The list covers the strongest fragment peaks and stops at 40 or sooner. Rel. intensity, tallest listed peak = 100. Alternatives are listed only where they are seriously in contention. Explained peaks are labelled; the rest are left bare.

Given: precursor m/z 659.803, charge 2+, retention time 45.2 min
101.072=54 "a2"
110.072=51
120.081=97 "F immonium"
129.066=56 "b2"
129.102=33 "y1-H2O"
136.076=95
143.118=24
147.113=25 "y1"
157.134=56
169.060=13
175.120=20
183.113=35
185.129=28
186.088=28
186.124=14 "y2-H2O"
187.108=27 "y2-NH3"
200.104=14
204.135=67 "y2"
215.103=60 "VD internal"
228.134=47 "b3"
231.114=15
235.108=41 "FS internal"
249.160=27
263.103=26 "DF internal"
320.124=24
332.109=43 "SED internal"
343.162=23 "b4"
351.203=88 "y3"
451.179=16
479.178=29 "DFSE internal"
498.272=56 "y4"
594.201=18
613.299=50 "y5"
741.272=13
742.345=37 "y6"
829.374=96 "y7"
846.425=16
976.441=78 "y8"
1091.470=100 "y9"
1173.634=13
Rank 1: GAVDFSEDFFGK [near certain, 99%]
PTMs: none | Monoisotopic mass: 1317.5877 Da | Matched intensity: 69% | Bond coverage: 10 of 11 | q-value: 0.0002 | Neutral mass: 1317.591 Da | Residues whose order the peaks leave open: G1-A2

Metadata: Protease for the digest: trypsin. The instrument used was Q Exactive.